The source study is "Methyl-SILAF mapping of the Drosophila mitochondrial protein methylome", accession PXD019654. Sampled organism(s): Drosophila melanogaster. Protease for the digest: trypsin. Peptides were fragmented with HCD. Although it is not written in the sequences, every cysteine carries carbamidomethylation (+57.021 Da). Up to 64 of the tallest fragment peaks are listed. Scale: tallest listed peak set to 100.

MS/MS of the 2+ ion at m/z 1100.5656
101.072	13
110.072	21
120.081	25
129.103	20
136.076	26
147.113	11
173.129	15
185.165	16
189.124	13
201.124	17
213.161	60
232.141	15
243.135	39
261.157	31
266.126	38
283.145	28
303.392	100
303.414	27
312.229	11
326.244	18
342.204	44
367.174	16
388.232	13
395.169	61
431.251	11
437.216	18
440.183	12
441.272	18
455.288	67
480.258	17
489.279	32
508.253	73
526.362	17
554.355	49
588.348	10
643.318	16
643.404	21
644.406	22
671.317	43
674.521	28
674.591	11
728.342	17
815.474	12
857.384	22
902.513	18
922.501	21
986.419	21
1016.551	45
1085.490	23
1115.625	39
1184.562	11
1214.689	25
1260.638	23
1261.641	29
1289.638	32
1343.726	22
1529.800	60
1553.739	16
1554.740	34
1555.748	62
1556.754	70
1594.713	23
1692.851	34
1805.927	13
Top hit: AGHELYGEEVVNSGGIVTGVGR - good
Modifications: none; Chemical formula: C94H150N28O33; Calculated monoisotopic mass: 2199.0920 Da; Precursor error: +11.2 ppm; Cleavages seen: 15 of 21; Neutral mass: 2199.117 Da; Order not fixed by the main ion series: A1-H3, G14-I16, G19-V20, G21-R22
Peak assignments:
  101.072 a2+
  110.072 imm H
  136.076 imm Y
  232.141 y2+
  266.126 b3+
  367.174 a4+
  388.232 y4+
  395.169 b4+
  437.216 internal GHEL
  480.258 a5+
  489.279 y5+
  508.253 b5+
  588.348 y6+
  643.318 a6+
  671.317 b6+
  728.342 b7+
  815.474 y9+
  857.384 b8+
  902.513 y10+
  986.419 b9+
  1016.551 y11+
  1085.490 b10+
  1115.625 y12+
  1184.562 b11+
  1214.689 y13+
  1343.726 y14+
  1529.800 y16+
  1692.851 y17+
  1805.927 y18+